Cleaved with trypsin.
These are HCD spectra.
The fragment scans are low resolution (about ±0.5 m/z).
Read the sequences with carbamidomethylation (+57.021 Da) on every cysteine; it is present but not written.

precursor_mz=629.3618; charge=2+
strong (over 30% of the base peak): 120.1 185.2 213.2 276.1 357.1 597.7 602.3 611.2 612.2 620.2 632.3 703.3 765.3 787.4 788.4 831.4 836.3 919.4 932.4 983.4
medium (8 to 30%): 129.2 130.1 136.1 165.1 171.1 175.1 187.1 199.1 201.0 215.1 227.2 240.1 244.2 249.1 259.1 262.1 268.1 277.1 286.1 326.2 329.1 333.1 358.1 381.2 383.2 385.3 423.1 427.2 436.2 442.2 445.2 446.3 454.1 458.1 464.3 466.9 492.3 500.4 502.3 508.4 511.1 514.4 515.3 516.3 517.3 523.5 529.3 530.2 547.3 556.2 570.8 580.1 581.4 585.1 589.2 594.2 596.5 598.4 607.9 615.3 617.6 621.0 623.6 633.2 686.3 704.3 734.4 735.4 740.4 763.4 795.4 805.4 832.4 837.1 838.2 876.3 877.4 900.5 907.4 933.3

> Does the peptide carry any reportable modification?
No, none to report.

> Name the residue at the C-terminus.
R, that is, arginine.

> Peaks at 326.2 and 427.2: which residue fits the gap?
A difference of 101.0 is observed; it matches threonine (T), residue mass 101.0.

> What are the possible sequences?
VLLTQADALASR (99%)

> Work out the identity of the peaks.
ion	m/z
y1	175.1
a2	185.2
b2	213.2
y2	262.1
b3	326.2
y3	333.1
b4	427.2
y4	446.3
y5	517.3
precursor-H2O 2+	620.2
y6	632.3
y6 isotope	633.2
y7-NH3	686.3
y7	703.3
y7 isotope	704.3
y8	831.4
y8 isotope	832.4
y9	932.4
y9 isotope	933.3

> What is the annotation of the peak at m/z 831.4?
Ion: y8. m/z: 831.4. Corresponds to the last 8 residues (QADALASR), charge 1+.

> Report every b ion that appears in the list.
b2, b3 and b4.

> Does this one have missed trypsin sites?
Zero missed sites.

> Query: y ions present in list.
y1, y2, y3, y4, y5, y6, y7, y8 and y9.